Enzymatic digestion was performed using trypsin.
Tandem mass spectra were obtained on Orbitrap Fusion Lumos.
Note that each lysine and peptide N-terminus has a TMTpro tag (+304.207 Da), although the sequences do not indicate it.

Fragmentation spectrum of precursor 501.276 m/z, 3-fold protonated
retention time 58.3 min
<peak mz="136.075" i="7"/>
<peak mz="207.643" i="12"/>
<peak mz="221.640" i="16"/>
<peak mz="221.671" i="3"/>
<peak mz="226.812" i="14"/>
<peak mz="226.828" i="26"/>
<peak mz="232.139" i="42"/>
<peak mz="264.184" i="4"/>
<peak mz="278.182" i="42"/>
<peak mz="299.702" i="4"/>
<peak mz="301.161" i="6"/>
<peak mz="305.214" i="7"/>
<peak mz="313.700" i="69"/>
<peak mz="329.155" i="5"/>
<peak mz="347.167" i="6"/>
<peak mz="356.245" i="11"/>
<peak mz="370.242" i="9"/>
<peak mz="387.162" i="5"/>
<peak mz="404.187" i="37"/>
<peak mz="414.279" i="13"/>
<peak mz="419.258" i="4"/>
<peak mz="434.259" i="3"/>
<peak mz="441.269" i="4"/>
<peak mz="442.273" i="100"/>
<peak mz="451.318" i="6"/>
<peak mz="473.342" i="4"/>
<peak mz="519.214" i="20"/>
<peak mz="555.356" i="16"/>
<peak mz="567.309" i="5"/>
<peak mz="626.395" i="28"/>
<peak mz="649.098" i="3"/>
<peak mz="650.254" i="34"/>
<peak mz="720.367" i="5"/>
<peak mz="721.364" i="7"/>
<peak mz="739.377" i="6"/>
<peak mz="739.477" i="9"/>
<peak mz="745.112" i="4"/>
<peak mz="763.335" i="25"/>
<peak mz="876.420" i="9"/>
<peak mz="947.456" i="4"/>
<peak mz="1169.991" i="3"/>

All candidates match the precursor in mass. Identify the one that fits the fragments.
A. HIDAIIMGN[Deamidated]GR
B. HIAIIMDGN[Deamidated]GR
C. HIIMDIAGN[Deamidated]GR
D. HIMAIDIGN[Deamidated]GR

B, HIAIIMDGN[Deamidated]GR. Matched fragment ions of the b and y series: 8 for A, 16 for B, 8 for C and 8 for D.

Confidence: near certain, 99%
Annotated peaks:
* 221.640 = b1^2
* 232.139 = y2
* 278.182 = b2^2
* 305.214 = cleaved tag
* 313.700 = b3^2
* 329.155 = y3-H2O
* 347.167 = y3
* 370.242 = b4^2
* 387.162 = y4-NH3
* 404.187 = y4
* 414.279 = a1
* 442.273 = b1
* 519.214 = y5
* 555.356 = b2
* 626.395 = b3
* 650.254 = y6
* 739.477 = b4
* 763.335 = y7
* 876.420 = y8
* 947.456 = y9